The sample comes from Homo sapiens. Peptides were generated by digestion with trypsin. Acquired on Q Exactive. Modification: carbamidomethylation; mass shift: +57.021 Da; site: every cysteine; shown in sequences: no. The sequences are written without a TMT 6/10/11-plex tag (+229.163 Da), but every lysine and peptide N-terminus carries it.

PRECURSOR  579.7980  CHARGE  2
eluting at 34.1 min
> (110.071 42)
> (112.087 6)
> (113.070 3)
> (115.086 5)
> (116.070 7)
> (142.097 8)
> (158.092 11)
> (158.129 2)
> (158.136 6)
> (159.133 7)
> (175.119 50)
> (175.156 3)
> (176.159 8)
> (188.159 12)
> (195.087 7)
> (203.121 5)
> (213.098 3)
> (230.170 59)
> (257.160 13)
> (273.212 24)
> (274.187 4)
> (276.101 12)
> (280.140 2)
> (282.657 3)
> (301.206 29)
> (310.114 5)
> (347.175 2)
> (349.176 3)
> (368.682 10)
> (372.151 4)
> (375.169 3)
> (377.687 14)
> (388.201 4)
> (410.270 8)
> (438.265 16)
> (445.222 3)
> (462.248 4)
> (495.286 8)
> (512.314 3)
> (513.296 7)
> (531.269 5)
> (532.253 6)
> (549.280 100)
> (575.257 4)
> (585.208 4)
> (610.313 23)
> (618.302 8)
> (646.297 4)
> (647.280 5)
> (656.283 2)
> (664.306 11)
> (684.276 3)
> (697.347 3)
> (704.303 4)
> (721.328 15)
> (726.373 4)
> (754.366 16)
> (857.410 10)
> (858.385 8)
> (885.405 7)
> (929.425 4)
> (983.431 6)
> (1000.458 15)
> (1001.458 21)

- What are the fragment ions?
  549.280	y5+
230.170	cleaved tag
175.119	y1+
110.071	H immonium
301.206	b1+
273.212	a1+
610.313	b4+
754.366	b6+
438.265	b2+
721.328	y7+
377.687	b6++
257.160	y2-NH3+
276.101	internal SGM
158.092	y1-NH3+
664.306	y6+
857.410	a7+
368.682	b6-H2O++
410.270	a2+
495.286	b3+
858.385	y8+
885.405	b7+
195.087	internal HG
112.087	R-NH3 immonium
532.253	y5-NH3+
310.114	internal HGN[+0.9840]
647.280	y6-NH3+
531.269	y5-H2O+
462.248	y4+
646.297	y6-H2O+
388.201	y3-NH3+
704.303	y7-NH3+
274.187	y2+
726.373	a6+
375.169	internal SGMV
697.347	b5+
445.222	y4-NH3+
349.176	b5++

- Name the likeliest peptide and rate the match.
  1) AHGN[+0.9840]SGMVR: very strong

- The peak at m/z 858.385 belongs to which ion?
  Ion: y8+. m/z: 858.385. Corresponds to the last 8 residues (HGNSGMVR), charge 1+.

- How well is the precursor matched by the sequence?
  A theoretical m/z of 579.7980 puts the error at 0.0 ppm.

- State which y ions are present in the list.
  y1, y2, y4, y5, y6, y7 and y8.

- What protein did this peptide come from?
  Large ribosomal subunit protein eL33 (RPL35A, P18077), residues 77 to 85.